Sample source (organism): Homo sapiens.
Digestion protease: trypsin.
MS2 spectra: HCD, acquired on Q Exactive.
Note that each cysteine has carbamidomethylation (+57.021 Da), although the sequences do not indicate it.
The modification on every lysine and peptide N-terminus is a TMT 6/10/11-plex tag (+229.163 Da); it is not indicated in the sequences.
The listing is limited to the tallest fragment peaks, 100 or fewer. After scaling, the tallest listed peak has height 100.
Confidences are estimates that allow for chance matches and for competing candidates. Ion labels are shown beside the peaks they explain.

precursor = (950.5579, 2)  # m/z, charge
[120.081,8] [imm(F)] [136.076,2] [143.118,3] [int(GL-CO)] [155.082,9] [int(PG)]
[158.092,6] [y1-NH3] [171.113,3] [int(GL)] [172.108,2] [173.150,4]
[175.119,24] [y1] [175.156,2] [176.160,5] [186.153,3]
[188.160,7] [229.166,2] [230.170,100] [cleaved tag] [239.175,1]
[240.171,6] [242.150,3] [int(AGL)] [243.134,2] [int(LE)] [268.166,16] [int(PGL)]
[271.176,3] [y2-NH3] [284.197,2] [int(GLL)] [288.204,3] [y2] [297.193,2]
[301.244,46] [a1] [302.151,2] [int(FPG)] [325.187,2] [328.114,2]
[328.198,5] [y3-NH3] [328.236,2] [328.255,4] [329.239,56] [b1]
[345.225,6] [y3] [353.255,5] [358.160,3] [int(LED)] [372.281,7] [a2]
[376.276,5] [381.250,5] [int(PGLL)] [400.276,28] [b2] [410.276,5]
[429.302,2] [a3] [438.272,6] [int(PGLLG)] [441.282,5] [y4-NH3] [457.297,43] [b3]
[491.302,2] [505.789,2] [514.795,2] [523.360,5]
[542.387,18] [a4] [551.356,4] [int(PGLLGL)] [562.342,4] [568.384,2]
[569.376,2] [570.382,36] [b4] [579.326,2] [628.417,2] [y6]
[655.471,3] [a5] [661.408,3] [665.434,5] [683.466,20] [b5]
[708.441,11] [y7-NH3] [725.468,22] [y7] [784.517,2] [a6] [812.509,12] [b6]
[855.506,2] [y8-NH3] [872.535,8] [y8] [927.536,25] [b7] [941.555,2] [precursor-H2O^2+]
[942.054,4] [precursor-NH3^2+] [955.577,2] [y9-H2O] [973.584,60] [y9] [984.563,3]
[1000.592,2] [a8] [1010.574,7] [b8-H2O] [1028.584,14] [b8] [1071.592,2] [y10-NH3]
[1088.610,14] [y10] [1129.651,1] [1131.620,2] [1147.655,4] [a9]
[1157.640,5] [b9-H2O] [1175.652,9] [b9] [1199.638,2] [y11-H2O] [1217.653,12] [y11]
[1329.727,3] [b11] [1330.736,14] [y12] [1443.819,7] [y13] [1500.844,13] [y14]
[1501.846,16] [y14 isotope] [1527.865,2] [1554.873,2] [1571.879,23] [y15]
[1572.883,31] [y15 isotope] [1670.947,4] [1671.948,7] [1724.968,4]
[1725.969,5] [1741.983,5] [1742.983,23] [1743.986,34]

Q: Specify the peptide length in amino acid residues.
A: 16 amino acid residues.

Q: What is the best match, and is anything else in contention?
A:
  VAGLLEDTFPGLLGLR | 0.99

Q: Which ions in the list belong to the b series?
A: b1, b2, b3, b4, b5, b6, b7, b8, b9 and b11.

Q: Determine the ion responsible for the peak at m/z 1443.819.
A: m/z 1443.819 corresponds to y13, i.e. the last 13 residues (LLEDTFPGLLGLR), charge 1+.